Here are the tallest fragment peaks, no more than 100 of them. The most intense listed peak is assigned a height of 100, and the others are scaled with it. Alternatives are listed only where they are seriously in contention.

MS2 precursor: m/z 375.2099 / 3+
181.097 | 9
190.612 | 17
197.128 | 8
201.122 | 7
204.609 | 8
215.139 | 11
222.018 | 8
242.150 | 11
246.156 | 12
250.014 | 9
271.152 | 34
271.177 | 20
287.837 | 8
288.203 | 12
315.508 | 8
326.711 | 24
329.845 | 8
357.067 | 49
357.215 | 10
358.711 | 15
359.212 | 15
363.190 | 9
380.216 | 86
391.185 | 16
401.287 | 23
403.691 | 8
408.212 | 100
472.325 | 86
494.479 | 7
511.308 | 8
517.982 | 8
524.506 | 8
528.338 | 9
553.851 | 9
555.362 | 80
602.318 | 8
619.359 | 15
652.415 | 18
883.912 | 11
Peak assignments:
- y2, 288.203
- y3, 401.287
- y4, 472.325
- y5, 619.359
- y6 2+, 358.711
- b2, 271.152
- b3, 408.212
- b3 2+, 204.609
- y2-NH3, 271.177
- y5-CH4SO, 555.362
- y6-CH4SO, 652.415
- y6-CH4SO 2+, 326.711
- b3-NH3, 391.185
- a3, 380.216
Ranked matches: {"RNHPM(ox)AIIR": "confident"}
PTMs: oxidation on M5 | Chemical formula: C47H82N18O12S | Precursor mass error: -0.1 ppm | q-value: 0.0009 | Protein match: DNA-directed RNA polymerase I subunit RPA135 (RPA135, P22138) | Residues: 211-219 | Species: Saccharomyces cerevisiae | Residues whose order the peaks leave open: R1-N2, I8-R9

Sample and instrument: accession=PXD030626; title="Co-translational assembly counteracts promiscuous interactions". The sample material stems from Saccharomyces cerevisiae. The sample: material: affinity pull-down eluate. The digestion used trypsin. Recorded on Orbitrap Fusion Lumos. Note that fragments of known charge are reported as if singly charged.